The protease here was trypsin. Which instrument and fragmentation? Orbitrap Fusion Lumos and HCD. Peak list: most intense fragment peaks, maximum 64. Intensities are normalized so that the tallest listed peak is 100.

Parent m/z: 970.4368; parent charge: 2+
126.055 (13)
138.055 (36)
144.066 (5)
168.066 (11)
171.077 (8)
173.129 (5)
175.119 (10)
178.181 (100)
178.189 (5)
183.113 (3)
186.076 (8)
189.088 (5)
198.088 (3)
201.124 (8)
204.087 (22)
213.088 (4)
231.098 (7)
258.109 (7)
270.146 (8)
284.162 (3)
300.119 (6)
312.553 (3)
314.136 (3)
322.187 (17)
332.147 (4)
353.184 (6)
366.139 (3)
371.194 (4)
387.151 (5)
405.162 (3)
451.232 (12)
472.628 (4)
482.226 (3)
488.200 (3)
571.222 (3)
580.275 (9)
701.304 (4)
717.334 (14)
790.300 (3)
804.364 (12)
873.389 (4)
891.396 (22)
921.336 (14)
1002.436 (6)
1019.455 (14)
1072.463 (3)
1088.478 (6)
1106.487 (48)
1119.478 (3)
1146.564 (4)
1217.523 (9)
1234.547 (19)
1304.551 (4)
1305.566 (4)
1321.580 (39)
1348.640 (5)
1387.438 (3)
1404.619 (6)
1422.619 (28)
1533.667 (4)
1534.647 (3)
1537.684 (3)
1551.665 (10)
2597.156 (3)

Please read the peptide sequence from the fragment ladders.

From precursor m/z 970.4368 and charge 2+, the neutral mass comes to 1938.859 Da.

y ions: C-terminus first, starting mass water plus a proton (19.018):
y1 175.119: +156.101 = R
y2 322.187: +147.068 = F
y3 451.232: +129.045 = E
y4 580.275: +129.043 = E
y5 717.334: +137.059 = H
y6 804.364: +87.030 = S
y7 891.396: +87.032 = S
y8 1019.455: +128.059 = Q
y9 1106.487: +87.032 = S
y10 1234.547: +128.060 = Q
y11 1321.580: +87.033 = S
y12 1422.619: +101.039 = T
y13 1551.665: +129.046 = E
From the end of the y ladder to the whole peptide (MH+): 388.20 = residues left unassigned

What the steps support is [388.20 Da]ETSQSQSSHEEFR; they leave the rest open.

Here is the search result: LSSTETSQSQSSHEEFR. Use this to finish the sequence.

LSST weighs 388.196, for the gap of 388.20.
Calculated mass 1938.856 Da; observed 1938.859 Da.

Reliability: 0.99
Peak assignments: 171.077: ST-H2O internal; 173.129: a2; 175.119: y1; 183.113: b2-H2O; 189.088: ST internal; 201.124: b2; 213.088: TE-H2O internal; 231.098: TE internal; 270.146: b3-H2O; 314.136: TET-H2O internal; 322.187: y2; 332.147: TET internal; 371.194: b4-H2O; 405.162: SSTE internal; 451.232: y3; 580.275: y4; 717.334: y5; 804.364: y6; 873.389: y7-H2O; 891.396: y7; 1002.436: y8-NH3; 1019.455: y8; 1088.478: y9-H2O; 1106.487: y9; 1119.478: b11-NH3; 1217.523: y10-NH3; 1234.547: y10; 1304.551: y11-NH3; 1305.566: y11-NH3 iso1; 1321.580: y11; 1404.619: y12-H2O; 1422.619: y12; 1533.667: y13-H2O; 1534.647: y13-NH3; 1551.665: y13